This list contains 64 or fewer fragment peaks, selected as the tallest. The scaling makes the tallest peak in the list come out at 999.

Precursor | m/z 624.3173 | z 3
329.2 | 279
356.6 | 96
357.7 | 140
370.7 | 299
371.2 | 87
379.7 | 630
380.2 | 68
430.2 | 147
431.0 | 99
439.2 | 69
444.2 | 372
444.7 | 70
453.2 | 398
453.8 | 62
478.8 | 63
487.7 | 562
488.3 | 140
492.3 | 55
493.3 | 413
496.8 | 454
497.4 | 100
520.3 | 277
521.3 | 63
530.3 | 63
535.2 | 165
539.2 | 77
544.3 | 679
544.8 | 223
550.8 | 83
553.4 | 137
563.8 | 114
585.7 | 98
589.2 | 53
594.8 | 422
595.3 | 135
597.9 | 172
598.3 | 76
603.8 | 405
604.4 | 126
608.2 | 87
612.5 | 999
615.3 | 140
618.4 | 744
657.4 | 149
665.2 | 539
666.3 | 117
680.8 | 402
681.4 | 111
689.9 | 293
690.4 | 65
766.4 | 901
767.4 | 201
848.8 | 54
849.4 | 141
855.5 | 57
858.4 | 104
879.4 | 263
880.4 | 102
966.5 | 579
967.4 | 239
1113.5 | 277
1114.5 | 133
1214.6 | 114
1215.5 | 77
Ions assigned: 329.2 -> b4^2, 379.7 -> b5^2, 453.2 -> b6^2, 487.7 -> b7-18^2, 492.3 -> a3, 493.3 -> y4, 496.8 -> b7^2, 520.3 -> b3, 521.3 -> b3 13C, 544.3 -> b8-18^2, 553.4 -> b8^2, 594.8 -> b9-18^2, 603.8 -> b9^2, 608.2 -> y5, 618.4 -> precursor-18^3, 657.4 -> b4, 665.2 -> y6, 666.3 -> y6 13C, 680.8 -> b11-18^2, 689.9 -> b11^2, 766.4 -> y7, 767.4 -> y7 13C, 849.4 -> b14^2, 879.4 -> y8, 880.4 -> y8 13C, 966.5 -> y9, 967.4 -> y9 13C, 1113.5 -> y10, 1114.5 -> y10 13C, 1214.6 -> y11, 1215.5 -> y11 13C
Candidate sequences:
- [+304.2071]-SGAHTFSITGDNGFR (very strong, 99%)
Calculated monoisotopic mass: 1869.9294 Da
Explained intensity: 68%
Cleavages seen: 10 of 14
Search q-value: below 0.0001
Protein match: Beta-galactosidase (KY5_7374, A0A291QLF4)
Position in protein: 106-120
Protein's organism: Streptomyces formicae
Measured neutral mass: 1869.930 Da

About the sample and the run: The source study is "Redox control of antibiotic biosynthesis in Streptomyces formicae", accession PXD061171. The sample was sourced from Streptomyces formicae. Experimental condition: material: whole-cell biomass; medium: SFM agar; time: 5 days growth. Proteins were subjected to digestion with trypsin. Measured on Orbitrap Eclipse (CID). MS2 resolution: low (0.5 m/z tolerance).